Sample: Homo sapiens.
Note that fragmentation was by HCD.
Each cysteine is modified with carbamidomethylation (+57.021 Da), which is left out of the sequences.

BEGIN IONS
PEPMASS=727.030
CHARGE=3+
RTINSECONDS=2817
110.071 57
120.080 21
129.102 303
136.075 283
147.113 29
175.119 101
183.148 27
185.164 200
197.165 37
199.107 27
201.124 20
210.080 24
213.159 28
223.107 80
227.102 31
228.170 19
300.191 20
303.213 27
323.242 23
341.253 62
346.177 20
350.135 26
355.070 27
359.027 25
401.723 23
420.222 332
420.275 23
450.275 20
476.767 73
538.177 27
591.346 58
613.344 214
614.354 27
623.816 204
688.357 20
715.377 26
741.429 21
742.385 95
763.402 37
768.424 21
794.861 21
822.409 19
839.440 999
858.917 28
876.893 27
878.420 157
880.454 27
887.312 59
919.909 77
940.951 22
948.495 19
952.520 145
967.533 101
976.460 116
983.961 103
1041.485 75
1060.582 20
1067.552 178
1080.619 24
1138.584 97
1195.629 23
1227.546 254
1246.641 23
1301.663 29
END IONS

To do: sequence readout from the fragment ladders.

In neutral form, the 3+ precursor at m/z 727.030 has a mass of 2178.068 Da.

Reading from the C-terminal end, the y series starts at water plus a proton (19.018):
y1 175.119: +156.101 = R
y2 303.213: +128.094 = K
y3 450.275: +147.062 = F
y4 613.344: +163.069 = Y
y5 742.385: +129.041 = E
y6 839.440: +97.055 = P
y7 952.520: +113.080 = L/I
y8 1067.552: +115.032 = D
y9 1138.584: +71.032 = A
y10 1301.663: +163.079 = Y
Between the last y ion and the whole peptide (MH+): 877.41 = an unread stretch

From the N-terminus, the b series, with one proton (1.007) as its origin:
b2 228.170: +227.163 = a gap, perhaps K + V
b3 341.253: +113.083 = L/I
b5 591.346: +250.093 = a gap, perhaps S + Y
b7 763.402: +172.056 = a gap, perhaps D + G
b8 878.420: +115.018 = D
b9 1041.485: +163.065 = Y
b 1227.546: +186.061 = a gap, perhaps W, or A + D, or E + G

Sequence with mass gaps: <gap 227.163>L<gap 250.093><gap 172.056>DYADLPEYFKR. Read L as L or I.

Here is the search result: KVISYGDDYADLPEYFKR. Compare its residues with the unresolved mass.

227.163: KV, 227.163 by calculation
250.093: SY, 250.095 by calculation
172.056: GD, 172.048 by calculation
Its calculated mass is 2178.063 Da, and the precursor gives 2178.068.

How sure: very strong, 99%
Explained peaks: 120.08 = imm(F), 136.08 = imm(Y), 175.12 = y1, 185.16 = VI-CO internal, 199.11 = PE-CO internal, 201.12 = IS internal, 213.16 = VI internal, 227.10 = PE internal, 228.17 = b2, 300.19 = VIS internal, 303.21 = y2, 323.24 = b3-H2O, 341.25 = b3, 350.14 = DYA internal, 420.22 = y6++, 450.28 = y3, 476.77 = y7++, 591.35 = b5, 613.34 = y4, 742.39 = y5, 763.40 = b7, 794.86 = y13++, 822.41 = y6-NH3, 839.44 = y6, 878.42 = b8, 919.91 = y15++, 952.52 = y7, 976.46 = y16++, 1041.49 = b9, 1067.55 = y8, 1138.58 = y9, 1227.55 = b11, 1301.66 = y10